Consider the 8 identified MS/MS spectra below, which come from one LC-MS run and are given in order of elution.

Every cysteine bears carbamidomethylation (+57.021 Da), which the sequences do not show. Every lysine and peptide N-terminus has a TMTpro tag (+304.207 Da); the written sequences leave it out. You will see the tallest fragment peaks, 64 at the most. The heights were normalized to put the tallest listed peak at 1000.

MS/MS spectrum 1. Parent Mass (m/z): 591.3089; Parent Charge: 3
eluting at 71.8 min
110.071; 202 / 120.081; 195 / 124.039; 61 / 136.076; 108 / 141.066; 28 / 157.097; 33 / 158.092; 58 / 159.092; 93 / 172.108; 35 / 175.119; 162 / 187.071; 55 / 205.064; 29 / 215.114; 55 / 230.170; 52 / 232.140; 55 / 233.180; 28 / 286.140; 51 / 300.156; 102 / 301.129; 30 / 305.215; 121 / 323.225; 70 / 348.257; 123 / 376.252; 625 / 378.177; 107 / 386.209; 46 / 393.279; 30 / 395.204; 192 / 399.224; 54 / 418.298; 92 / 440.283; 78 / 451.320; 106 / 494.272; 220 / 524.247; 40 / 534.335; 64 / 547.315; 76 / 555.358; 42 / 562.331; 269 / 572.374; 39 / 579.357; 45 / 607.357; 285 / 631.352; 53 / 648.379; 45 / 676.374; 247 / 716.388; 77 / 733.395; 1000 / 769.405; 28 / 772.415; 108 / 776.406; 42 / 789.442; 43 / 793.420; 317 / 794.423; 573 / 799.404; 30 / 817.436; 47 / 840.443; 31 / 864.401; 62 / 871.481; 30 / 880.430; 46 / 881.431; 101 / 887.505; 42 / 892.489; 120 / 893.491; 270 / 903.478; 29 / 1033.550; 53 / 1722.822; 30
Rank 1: AWNGM(ox)VGELVYGR [99%]
PTMs: oxidation on M5
Calculated mass: 1770.9048 Da
Protein match: Glutamate receptor 1 (Gria1, P19490)
Annotation:
110.071; 202 <none> / 120.081; 195 <none> / 124.039; 61 <none> / 136.076; 108 <imm(Y)> / 141.066; 28 <none> / 157.097; 33 <int VG> / 158.092; 58 <y1-NH3> / 159.092; 93 <imm(W)> / 172.108; 35 <none> / 175.119; 162 <y1> / 187.071; 55 <int GE> / 205.064; 29 <int GM(ox)> / 215.114; 55 <y2-NH3> / 230.170; 52 <none> / 232.140; 55 <y2> / 233.180; 28 <none> / 286.140; 51 <int VGE> / 300.156; 102 <int GEL> / 301.129; 30 <int WN> / 305.215; 121 <whole tag> / 323.225; 70 <none> / 348.257; 123 <a1> / 376.252; 625 <b1> / 378.177; 107 <y3-NH3> / 386.209; 46 <none> / 393.279; 30 <none> / 395.204; 192 <y3> / 399.224; 54 <int VGEL> / 418.298; 92 <none> / 440.283; 78 <none> / 451.320; 106 <none> / 494.272; 220 <y4> / 524.247; 40 <none> / 534.335; 64 <a2> / 547.315; 76 <none> / 555.358; 42 <none> / 562.331; 269 <b2> / 572.374; 39 <none> / 579.357; 45 <none> / 607.357; 285 <y5> / 631.352; 53 <none> / 648.379; 45 <a3> / 676.374; 247 <b3> / 716.388; 77 <none> / 733.395; 1000 <b4> / 769.405; 28 <none> / 772.415; 108 <none> / 776.406; 42 <none> / 789.442; 43 <none> / 793.420; 317 <y7> / 794.423; 573 <none> / 799.404; 30 <none> / 817.436; 47 <none> / 840.443; 31 <none> / 864.401; 62 <none> / 871.481; 30 <none> / 880.430; 46 <b5> / 881.431; 101 <none> / 887.505; 42 <none> / 892.489; 120 <y8> / 893.491; 270 <none> / 903.478; 29 <none> / 1033.550; 53 <none> / 1722.822; 30 <none>

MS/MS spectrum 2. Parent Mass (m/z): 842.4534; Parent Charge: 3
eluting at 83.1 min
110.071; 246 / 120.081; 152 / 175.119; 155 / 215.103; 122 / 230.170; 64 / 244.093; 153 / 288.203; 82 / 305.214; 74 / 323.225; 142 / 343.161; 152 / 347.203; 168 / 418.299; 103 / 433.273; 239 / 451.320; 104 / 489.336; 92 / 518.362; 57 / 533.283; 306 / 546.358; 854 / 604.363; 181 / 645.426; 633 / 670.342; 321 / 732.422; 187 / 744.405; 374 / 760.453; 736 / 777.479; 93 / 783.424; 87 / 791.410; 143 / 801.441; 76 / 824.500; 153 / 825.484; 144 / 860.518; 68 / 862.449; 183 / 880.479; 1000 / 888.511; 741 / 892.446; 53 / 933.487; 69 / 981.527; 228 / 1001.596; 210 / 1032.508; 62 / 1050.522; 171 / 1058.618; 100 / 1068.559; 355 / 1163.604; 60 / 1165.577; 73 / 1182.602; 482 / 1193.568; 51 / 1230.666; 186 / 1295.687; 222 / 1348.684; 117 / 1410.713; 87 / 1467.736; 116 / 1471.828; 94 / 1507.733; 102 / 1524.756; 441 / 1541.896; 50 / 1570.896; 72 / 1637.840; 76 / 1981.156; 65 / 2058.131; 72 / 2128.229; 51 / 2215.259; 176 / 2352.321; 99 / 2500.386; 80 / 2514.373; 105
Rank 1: GAIVDQLGGDLNSTPLHWATR [99%]
PTMs: only the fixed ones
Calculated mass: 2524.3359 Da
Protein match: Palmitoyltransferase ZDHHC17 (Zdhhc17, E9PTT0)
Annotation:
110.071; 246 <imm(H)> / 120.081; 152 <none> / 175.119; 155 <y1> / 215.103; 122 <int VD> / 230.170; 64 <none> / 244.093; 153 <int DQ> / 288.203; 82 <none> / 305.214; 74 <whole tag> / 323.225; 142 <none> / 343.161; 152 <int VDQ> / 347.203; 168 <y3> / 418.299; 103 <none> / 433.273; 239 <b2> / 451.320; 104 <none> / 489.336; 92 <none> / 518.362; 57 <a3> / 533.283; 306 <y4> / 546.358; 854 <b3> / 604.363; 181 <none> / 645.426; 633 <b4> / 670.342; 321 <y5> / 732.422; 187 <none> / 744.405; 374 <none> / 760.453; 736 <b5> / 777.479; 93 <none> / 783.424; 87 <y6> / 791.410; 143 <none> / 801.441; 76 <none> / 824.500; 153 <none> / 825.484; 144 <none> / 860.518; 68 <a6> / 862.449; 183 <none> / 880.479; 1000 <y7> / 888.511; 741 <b6> / 892.446; 53 <none> / 933.487; 69 <none> / 981.527; 228 <y8> / 1001.596; 210 <b7> / 1032.508; 62 <none> / 1050.522; 171 <none> / 1058.618; 100 <b8> / 1068.559; 355 <y9> / 1163.604; 60 <none> / 1165.577; 73 <y10-NH3> / 1182.602; 482 <y10> / 1193.568; 51 <none> / 1230.666; 186 <b10> / 1295.687; 222 <y11> / 1348.684; 117 <none> / 1410.713; 87 <y12> / 1467.736; 116 <y13> / 1471.828; 94 <none> / 1507.733; 102 <y14-NH3> / 1524.756; 441 <y14> / 1541.896; 50 <none> / 1570.896; 72 <none> / 1637.840; 76 <y15> / 1981.156; 65 <none> / 2058.131; 72 <none> / 2128.229; 51 <none> / 2215.259; 176 <none> / 2352.321; 99 <none> / 2500.386; 80 <none> / 2514.373; 105 <none>

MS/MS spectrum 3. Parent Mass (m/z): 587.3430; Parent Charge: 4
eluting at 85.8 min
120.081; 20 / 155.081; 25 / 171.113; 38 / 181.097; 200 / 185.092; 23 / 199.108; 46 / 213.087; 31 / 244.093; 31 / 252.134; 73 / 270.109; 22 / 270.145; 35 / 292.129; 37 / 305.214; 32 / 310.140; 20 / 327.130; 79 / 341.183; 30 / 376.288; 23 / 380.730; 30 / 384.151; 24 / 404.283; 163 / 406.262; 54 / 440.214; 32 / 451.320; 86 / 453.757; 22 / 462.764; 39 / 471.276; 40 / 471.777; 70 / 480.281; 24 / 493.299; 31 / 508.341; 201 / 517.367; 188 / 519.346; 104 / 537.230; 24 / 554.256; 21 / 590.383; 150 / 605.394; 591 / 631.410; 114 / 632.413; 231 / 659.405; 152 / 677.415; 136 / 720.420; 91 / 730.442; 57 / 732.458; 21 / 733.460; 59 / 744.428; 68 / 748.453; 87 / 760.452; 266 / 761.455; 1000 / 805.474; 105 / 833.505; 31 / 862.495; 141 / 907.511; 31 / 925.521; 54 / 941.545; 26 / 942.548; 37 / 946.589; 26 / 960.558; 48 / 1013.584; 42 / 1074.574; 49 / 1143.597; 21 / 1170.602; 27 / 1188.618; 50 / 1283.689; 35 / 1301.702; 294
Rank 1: TLASAGGPDNLVLLDPGK [99%]
PTMs: only the fixed ones
Calculated mass: 2345.3452 Da
Protein match: Alpha-adducin (Add1, Q63028)
Annotation:
120.081; 20 <none> / 155.081; 25 <int GP> / 171.113; 38 <none> / 181.097; 200 <none> / 185.092; 23 <int PD-CO> / 199.108; 46 <none> / 213.087; 31 <int PD> / 244.093; 31 <none> / 252.134; 73 <none> / 270.109; 22 <int GPD> / 270.145; 35 <none> / 292.129; 37 <none> / 305.214; 32 <whole tag> / 310.140; 20 <none> / 327.130; 79 <int PDN> / 341.183; 30 <none> / 376.288; 23 <none> / 380.730; 30 <none> / 384.151; 24 <int GPDN> / 404.283; 163 <none> / 406.262; 54 <b1> / 440.214; 32 <int PDNL> / 451.320; 86 <y1> / 453.757; 22 <none> / 462.764; 39 <none> / 471.276; 40 <none> / 471.777; 70 <none> / 480.281; 24 <none> / 493.299; 31 <none> / 508.341; 201 <y2> / 517.367; 188 <none> / 519.346; 104 <b2> / 537.230; 24 <none> / 554.256; 21 <none> / 590.383; 150 <b3> / 605.394; 591 <y3> / 631.410; 114 <none> / 632.413; 231 <none> / 659.405; 152 <b4-H2O> / 677.415; 136 <b4> / 720.420; 91 <y4> / 730.442; 57 <b5-H2O> / 732.458; 21 <none> / 733.460; 59 <none> / 744.428; 68 <none> / 748.453; 87 <b5> / 760.452; 266 <none> / 761.455; 1000 <none> / 805.474; 105 <b6> / 833.505; 31 <y5> / 862.495; 141 <b7> / 907.511; 31 <none> / 925.521; 54 <none> / 941.545; 26 <b8-H2O> / 942.548; 37 <none> / 946.589; 26 <y6> / 960.558; 48 <none> / 1013.584; 42 <none> / 1074.574; 49 <b9> / 1143.597; 21 <none> / 1170.602; 27 <b10-H2O> / 1188.618; 50 <b10> / 1283.689; 35 <b11-H2O> / 1301.702; 294 <b11>

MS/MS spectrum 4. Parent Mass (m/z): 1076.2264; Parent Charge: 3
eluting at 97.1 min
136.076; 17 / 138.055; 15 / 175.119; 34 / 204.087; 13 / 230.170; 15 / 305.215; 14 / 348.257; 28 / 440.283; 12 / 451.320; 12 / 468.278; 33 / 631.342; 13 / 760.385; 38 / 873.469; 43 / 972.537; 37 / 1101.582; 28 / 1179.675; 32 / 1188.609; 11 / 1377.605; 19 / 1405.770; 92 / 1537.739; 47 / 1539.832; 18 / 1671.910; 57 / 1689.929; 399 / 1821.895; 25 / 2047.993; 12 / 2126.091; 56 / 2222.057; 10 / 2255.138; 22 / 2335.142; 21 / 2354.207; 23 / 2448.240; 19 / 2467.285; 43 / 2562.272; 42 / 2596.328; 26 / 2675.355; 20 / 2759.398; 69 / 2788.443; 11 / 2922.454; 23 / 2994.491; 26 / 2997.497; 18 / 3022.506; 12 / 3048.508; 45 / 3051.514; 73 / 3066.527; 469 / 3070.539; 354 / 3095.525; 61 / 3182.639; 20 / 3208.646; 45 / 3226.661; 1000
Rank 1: YYELVESYADQRPESSLLNLITYR [99%]
PTMs: only the fixed ones
Calculated mass: 3225.6518 Da
Protein match: Tuberin (Tsc2, P49816)
Annotation:
136.076; 17 <imm(Y)> / 138.055; 15 <none> / 175.119; 34 <y1> / 204.087; 13 <none> / 230.170; 15 <none> / 305.215; 14 <whole tag> / 348.257; 28 <none> / 440.283; 12 <a1> / 451.320; 12 <none> / 468.278; 33 <b1> / 631.342; 13 <b2> / 760.385; 38 <b3> / 873.469; 43 <b4> / 972.537; 37 <b5> / 1101.582; 28 <b6> / 1179.675; 32 <y10> / 1188.609; 11 <b7> / 1377.605; 19 <none> / 1405.770; 92 <y12> / 1537.739; 47 <b10> / 1539.832; 18 <none> / 1671.910; 57 <y14-H2O> / 1689.929; 399 <y14> / 1821.895; 25 <b12> / 2047.993; 12 <b14> / 2126.091; 56 <y18> / 2222.057; 10 <b16> / 2255.138; 22 <y19> / 2335.142; 21 <b17> / 2354.207; 23 <y20> / 2448.240; 19 <b18> / 2467.285; 43 <y21> / 2562.272; 42 <b19> / 2596.328; 26 <y22> / 2675.355; 20 <b20> / 2759.398; 69 <y23> / 2788.443; 11 <b21> / 2922.454; 23 <none> / 2994.491; 26 <none> / 2997.497; 18 <none> / 3022.506; 12 <none> / 3048.508; 45 <none> / 3051.514; 73 <none> / 3066.527; 469 <none> / 3070.539; 354 <none> / 3095.525; 61 <none> / 3182.639; 20 <none> / 3208.646; 45 <none> / 3226.661; 1000 <parent>

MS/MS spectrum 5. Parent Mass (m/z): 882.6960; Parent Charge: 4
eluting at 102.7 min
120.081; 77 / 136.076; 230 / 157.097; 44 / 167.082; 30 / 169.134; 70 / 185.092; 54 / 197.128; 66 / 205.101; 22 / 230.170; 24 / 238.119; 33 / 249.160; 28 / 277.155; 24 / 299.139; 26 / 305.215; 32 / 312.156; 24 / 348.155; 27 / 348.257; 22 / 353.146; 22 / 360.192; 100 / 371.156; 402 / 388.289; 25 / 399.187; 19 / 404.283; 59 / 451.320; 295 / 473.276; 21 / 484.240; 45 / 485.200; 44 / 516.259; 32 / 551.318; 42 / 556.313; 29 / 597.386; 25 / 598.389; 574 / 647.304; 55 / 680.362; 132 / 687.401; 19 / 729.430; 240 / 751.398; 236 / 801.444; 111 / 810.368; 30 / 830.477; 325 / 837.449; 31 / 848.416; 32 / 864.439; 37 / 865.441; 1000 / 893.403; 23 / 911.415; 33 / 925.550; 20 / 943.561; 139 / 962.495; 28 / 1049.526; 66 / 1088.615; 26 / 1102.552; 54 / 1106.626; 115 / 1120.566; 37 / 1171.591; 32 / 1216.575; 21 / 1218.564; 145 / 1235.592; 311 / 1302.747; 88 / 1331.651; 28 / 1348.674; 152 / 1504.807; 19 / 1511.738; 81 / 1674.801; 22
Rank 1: VM(ox)EANPSADLYYTTFSDPVYLTMFK [99%]
PTMs: oxidation on M2
Calculated mass: 3526.7537 Da
Protein match: Phosphatidylinositol 4-kinase alpha (Pi4ka, O08662)
Annotation:
120.081; 77 <imm(F)> / 136.076; 230 <imm(Y)> / 157.097; 44 <int PS-CO> / 167.082; 30 <int PS-H2O> / 169.134; 70 <int PV-CO> / 185.092; 54 <int PS> / 197.128; 66 <int PV> / 205.101; 22 <none> / 230.170; 24 <none> / 238.119; 33 <none> / 249.160; 28 <int LY-CO> / 277.155; 24 <int LY> / 299.139; 26 <none> / 305.215; 32 <whole tag> / 312.156; 24 <int DPV> / 348.155; 27 <none> / 348.257; 22 <none> / 353.146; 22 <none> / 360.192; 100 <int PVY> / 371.156; 402 <int PSAD> / 388.289; 25 <none> / 399.187; 19 <int SDPV> / 404.283; 59 <b1> / 451.320; 295 <y1> / 473.276; 21 <int PVYL> / 484.240; 45 <int PSADL> / 485.200; 44 <none> / 516.259; 32 <none> / 551.318; 42 <b2> / 556.313; 29 <none> / 597.386; 25 <none> / 598.389; 574 <y2> / 647.304; 55 <int PSADLY> / 680.362; 132 <b3> / 687.401; 19 <b4-CH4SO> / 729.430; 240 <y3> / 751.398; 236 <b4> / 801.444; 111 <b5-CH4SO> / 810.368; 30 <none> / 830.477; 325 <y4> / 837.449; 31 <a5> / 848.416; 32 <b5-NH3> / 864.439; 37 <none> / 865.441; 1000 <b5> / 893.403; 23 <none> / 911.415; 33 <none> / 925.550; 20 <y5-H2O> / 943.561; 139 <y5> / 962.495; 28 <b6> / 1049.526; 66 <b7> / 1088.615; 26 <y6-H2O> / 1102.552; 54 <b8-H2O> / 1106.626; 115 <y6> / 1120.566; 37 <b8> / 1171.591; 32 <b9-CH4SO> / 1216.575; 21 <none> / 1218.564; 145 <b9-NH3> / 1235.592; 311 <b9> / 1302.747; 88 <y8> / 1331.651; 28 <b10-NH3> / 1348.674; 152 <b10> / 1504.807; 19 <y10> / 1511.738; 81 <b11> / 1674.801; 22 <b12>

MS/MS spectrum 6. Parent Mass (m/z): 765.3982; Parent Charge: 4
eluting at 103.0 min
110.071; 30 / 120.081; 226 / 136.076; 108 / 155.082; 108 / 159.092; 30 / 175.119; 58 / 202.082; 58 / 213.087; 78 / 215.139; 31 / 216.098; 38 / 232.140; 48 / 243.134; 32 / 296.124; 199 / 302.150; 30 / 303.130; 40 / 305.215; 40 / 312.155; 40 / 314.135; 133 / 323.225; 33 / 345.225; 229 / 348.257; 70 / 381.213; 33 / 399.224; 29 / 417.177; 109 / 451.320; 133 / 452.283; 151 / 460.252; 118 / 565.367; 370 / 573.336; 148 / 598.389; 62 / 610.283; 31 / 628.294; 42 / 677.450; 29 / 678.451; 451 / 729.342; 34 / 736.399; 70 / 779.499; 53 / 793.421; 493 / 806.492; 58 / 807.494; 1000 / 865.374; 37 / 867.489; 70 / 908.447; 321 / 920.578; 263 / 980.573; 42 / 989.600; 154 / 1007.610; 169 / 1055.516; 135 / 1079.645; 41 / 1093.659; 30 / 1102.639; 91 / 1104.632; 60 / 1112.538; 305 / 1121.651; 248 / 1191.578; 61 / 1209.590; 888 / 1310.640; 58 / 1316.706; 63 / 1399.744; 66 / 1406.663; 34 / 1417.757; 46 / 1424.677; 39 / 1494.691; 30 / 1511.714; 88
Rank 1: FLLEISNPDTISNTPGFDGYIDLGR [99%]
PTMs: only the fixed ones
Calculated mass: 3057.5620 Da
Protein match: RAS protein activator like 2 (Rasal2, A0A8I6ABU3)
Annotation:
110.071; 30 <none> / 120.081; 226 <imm(F)> / 136.076; 108 <imm(Y)> / 155.082; 108 <int PG> / 159.092; 30 <none> / 175.119; 58 <y1> / 202.082; 58 <int SN> / 213.087; 78 <int PD> / 215.139; 31 <int TI> / 216.098; 38 <int NT> / 232.140; 48 <y2> / 243.134; 32 <int LE> / 296.124; 199 <int PDT-H2O> / 302.150; 30 <int PGF> / 303.130; 40 <int SNT> / 305.215; 40 <whole tag> / 312.155; 40 <none> / 314.135; 133 <int PDT> / 323.225; 33 <none> / 345.225; 229 <y3> / 348.257; 70 <none> / 381.213; 33 <none> / 399.224; 29 <int IDLG> / 417.177; 109 <int PGFD> / 451.320; 133 <none> / 452.283; 151 <b1> / 460.252; 118 <y4> / 565.367; 370 <b2> / 573.336; 148 <y5> / 598.389; 62 <none> / 610.283; 31 <none> / 628.294; 42 <int PDTISN> / 677.450; 29 <none> / 678.451; 451 <b3> / 729.342; 34 <none> / 736.399; 70 <y6> / 779.499; 53 <a4> / 793.421; 493 <y7> / 806.492; 58 <none> / 807.494; 1000 <b4> / 865.374; 37 <none> / 867.489; 70 <none> / 908.447; 321 <y8> / 920.578; 263 <b5> / 980.573; 42 <none> / 989.600; 154 <b6-H2O> / 1007.610; 169 <b6> / 1055.516; 135 <y9> / 1079.645; 41 <none> / 1093.659; 30 <a7> / 1102.639; 91 <none> / 1104.632; 60 <b7-NH3> / 1112.538; 305 <y10> / 1121.651; 248 <b7> / 1191.578; 61 <y11-H2O> / 1209.590; 888 <y11> / 1310.640; 58 <y12> / 1316.706; 63 <b9-NH3> / 1399.744; 66 <none> / 1406.663; 34 <y13-H2O> / 1417.757; 46 <b10-NH3> / 1424.677; 39 <y13> / 1494.691; 30 <y14-NH3> / 1511.714; 88 <y14>

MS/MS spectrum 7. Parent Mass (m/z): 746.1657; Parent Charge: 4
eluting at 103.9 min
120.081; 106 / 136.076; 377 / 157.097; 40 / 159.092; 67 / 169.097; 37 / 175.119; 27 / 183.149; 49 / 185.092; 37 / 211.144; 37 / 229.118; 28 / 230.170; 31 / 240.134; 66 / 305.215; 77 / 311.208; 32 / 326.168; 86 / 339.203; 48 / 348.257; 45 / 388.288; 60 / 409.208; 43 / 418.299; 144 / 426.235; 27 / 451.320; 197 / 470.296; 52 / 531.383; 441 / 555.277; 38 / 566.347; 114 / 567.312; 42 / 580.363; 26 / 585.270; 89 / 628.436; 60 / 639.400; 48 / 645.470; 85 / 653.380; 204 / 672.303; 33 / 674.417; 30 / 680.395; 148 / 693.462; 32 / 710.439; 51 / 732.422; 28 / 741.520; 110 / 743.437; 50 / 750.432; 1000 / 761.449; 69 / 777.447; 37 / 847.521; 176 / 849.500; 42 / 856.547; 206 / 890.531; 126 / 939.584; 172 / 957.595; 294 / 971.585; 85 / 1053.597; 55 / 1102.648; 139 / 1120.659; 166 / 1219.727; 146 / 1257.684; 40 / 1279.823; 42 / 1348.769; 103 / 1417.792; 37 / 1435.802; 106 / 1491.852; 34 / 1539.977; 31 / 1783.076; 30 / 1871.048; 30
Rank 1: LLPLDTYVESPAAVMDLVPSDK [99%]
PTMs: only the fixed ones
Calculated mass: 2980.6328 Da
Annotation:
120.081; 106 <none> / 136.076; 377 <imm(Y)> / 157.097; 40 <int SP-CO> / 159.092; 67 <none> / 169.097; 37 <int PA> / 175.119; 27 <none> / 183.149; 49 <int LP-CO> / 185.092; 37 <int SP> / 211.144; 37 <int LP> / 229.118; 28 <int LD> / 230.170; 31 <none> / 240.134; 66 <int PAA> / 305.215; 77 <whole tag> / 311.208; 32 <none> / 326.168; 86 <none> / 339.203; 48 <int PAAV> / 348.257; 45 <none> / 388.288; 60 <none> / 409.208; 43 <none> / 418.299; 144 <b1> / 426.235; 27 <none> / 451.320; 197 <y1> / 470.296; 52 <none> / 531.383; 441 <b2> / 555.277; 38 <none> / 566.347; 114 <y2> / 567.312; 42 <none> / 580.363; 26 <none> / 585.270; 89 <int PAAVMD> / 628.436; 60 <b3> / 639.400; 48 <none> / 645.470; 85 <none> / 653.380; 204 <y3> / 672.303; 33 <none> / 674.417; 30 <none> / 680.395; 148 <none> / 693.462; 32 <none> / 710.439; 51 <none> / 732.422; 28 <y4-H2O> / 741.520; 110 <b4> / 743.437; 50 <none> / 750.432; 1000 <y4> / 761.449; 69 <none> / 777.447; 37 <none> / 847.521; 176 <none> / 849.500; 42 <y5> / 856.547; 206 <b5> / 890.531; 126 <none> / 939.584; 172 <b6-H2O> / 957.595; 294 <b6> / 971.585; 85 <none> / 1053.597; 55 <none> / 1102.648; 139 <b7-H2O> / 1120.659; 166 <b7> / 1219.727; 146 <b8> / 1257.684; 40 <none> / 1279.823; 42 <none> / 1348.769; 103 <b9> / 1417.792; 37 <b10-H2O> / 1435.802; 106 <b10> / 1491.852; 34 <none> / 1539.977; 31 <none> / 1783.076; 30 <none> / 1871.048; 30 <none>

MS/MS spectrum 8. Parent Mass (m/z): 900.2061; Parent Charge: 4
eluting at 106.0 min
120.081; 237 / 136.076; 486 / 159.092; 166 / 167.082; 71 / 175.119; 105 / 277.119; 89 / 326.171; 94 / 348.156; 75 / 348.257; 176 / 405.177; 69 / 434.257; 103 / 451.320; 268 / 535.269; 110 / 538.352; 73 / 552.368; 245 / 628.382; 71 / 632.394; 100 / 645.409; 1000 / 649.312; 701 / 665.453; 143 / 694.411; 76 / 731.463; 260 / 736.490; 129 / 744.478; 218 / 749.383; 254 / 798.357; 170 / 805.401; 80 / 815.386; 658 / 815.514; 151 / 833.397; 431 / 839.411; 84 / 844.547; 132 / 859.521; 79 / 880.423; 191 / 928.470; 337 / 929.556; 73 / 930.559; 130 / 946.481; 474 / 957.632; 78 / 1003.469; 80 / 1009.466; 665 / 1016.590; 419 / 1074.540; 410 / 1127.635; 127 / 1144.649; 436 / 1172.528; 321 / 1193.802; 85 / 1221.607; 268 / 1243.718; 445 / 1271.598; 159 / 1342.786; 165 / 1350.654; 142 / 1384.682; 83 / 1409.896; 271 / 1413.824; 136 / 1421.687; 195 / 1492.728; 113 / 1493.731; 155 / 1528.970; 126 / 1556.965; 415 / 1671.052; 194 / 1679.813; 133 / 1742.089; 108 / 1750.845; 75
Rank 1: EPSMMEYVLYPLDLYNDSAYYALTK [90%]
PTMs: only the fixed ones
Calculated mass: 3596.7956 Da
Protein match: Cytoplasmic FMR1-interacting protein (Cyfip2, A0A0G2JT63)
Annotation:
120.081; 237 <none> / 136.076; 486 <imm(Y)> / 159.092; 166 <none> / 167.082; 71 <none> / 175.119; 105 <none> / 277.119; 89 <none> / 326.171; 94 <int PLD> / 348.156; 75 <none> / 348.257; 176 <none> / 405.177; 69 <none> / 434.257; 103 <b1> / 451.320; 268 <y1> / 535.269; 110 <none> / 538.352; 73 <none> / 552.368; 245 <y2> / 628.382; 71 <none> / 632.394; 100 <none> / 645.409; 1000 <none> / 649.312; 701 <none> / 665.453; 143 <y3> / 694.411; 76 <none> / 731.463; 260 <none> / 736.490; 129 <y4> / 744.478; 218 <none> / 749.383; 254 <b4> / 798.357; 170 <none> / 805.401; 80 <none> / 815.386; 658 <none> / 815.514; 151 <none> / 833.397; 431 <none> / 839.411; 84 <none> / 844.547; 132 <none> / 859.521; 79 <none> / 880.423; 191 <b5> / 928.470; 337 <none> / 929.556; 73 <none> / 930.559; 130 <none> / 946.481; 474 <none> / 957.632; 78 <none> / 1003.469; 80 <none> / 1009.466; 665 <b6> / 1016.590; 419 <none> / 1074.540; 410 <none> / 1127.635; 127 <none> / 1144.649; 436 <none> / 1172.528; 321 <b7> / 1193.802; 85 <none> / 1221.607; 268 <none> / 1243.718; 445 <none> / 1271.598; 159 <b8> / 1342.786; 165 <none> / 1350.654; 142 <none> / 1384.682; 83 <b9> / 1409.896; 271 <none> / 1413.824; 136 <none> / 1421.687; 195 <none> / 1492.728; 113 <none> / 1493.731; 155 <none> / 1528.970; 126 <none> / 1556.965; 415 <none> / 1671.052; 194 <none> / 1679.813; 133 <none> / 1742.089; 108 <none> / 1750.845; 75 <none>

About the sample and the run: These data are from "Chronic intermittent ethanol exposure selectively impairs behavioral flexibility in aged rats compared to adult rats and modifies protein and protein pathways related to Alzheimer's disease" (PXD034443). Organism of origin: Rattus norvegicus. The sample: material: hippocampus; time: aged (70 weeks old at start); tmt mix: ethanol gavage and water gavage rats; fraction: 6. Enzymatic digestion was performed using trypsin. The instrument was Q Exactive HF.